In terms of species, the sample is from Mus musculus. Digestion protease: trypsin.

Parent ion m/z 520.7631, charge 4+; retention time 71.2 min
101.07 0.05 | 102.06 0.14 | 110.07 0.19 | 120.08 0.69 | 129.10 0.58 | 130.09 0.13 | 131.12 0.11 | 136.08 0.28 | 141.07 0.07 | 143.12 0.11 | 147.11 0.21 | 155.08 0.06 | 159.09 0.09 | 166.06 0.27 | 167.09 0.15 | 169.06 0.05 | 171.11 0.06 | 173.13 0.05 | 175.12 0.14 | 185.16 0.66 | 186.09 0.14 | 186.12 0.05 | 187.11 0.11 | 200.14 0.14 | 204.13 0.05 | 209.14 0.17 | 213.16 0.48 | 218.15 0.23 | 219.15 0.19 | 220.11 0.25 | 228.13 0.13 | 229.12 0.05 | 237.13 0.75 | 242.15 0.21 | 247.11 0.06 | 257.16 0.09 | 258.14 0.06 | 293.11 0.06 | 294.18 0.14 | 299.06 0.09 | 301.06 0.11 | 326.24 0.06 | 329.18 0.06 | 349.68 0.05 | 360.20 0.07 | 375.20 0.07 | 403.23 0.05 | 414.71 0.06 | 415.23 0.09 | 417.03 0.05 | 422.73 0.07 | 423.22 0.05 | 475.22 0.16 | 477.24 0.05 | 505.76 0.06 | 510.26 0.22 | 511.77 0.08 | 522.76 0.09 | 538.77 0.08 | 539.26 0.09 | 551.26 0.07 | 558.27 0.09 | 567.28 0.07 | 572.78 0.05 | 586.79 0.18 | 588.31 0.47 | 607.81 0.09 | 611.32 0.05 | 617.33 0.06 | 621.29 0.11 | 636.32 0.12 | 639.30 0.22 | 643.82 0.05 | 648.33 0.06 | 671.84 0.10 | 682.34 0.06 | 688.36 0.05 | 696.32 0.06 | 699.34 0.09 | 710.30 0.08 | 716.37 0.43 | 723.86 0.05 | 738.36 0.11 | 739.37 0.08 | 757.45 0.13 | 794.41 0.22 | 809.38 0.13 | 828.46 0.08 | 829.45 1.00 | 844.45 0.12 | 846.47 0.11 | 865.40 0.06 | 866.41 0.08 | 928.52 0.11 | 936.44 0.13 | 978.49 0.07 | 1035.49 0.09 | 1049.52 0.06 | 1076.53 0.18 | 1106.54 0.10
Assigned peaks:
147.11 y1 +K
218.15 y2 +A
510.26 y4 +YE
639.30 y5 +E
738.36 y6 +V
723.86 y12 2+
237.13 b2 +VH
414.71 b7 2+
551.26 b9 2+ +IC[Carbamidomethyl]
586.79 b10 2+ +A
636.32 b11 2+ +V
671.84 b12 2+ +A
129.10 y1-H2O
130.09 y1-NH3
200.14 y2-H2O
329.18 y3-H2O
621.29 y5-H2O
865.40 y15-NH3 2+
209.14 a2
242.15 internal AVA
102.06 E immonium
110.07 H immonium
136.08 Y immonium
Sequence: VHPNSVH[Carbamidomethyl]IC[Carbamidomethyl]AVAVEYEAK (confidence 85%)
Modifications: carbamidomethylation on H7 and carbamidomethylation on C9; Formula: C91H142N26O28S; Calculated monoisotopic mass: 2079.0208 Da; Bonds covered: 11 of 17; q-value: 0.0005; Taxon: Mus musculus; Measured neutral mass: 2079.023 Da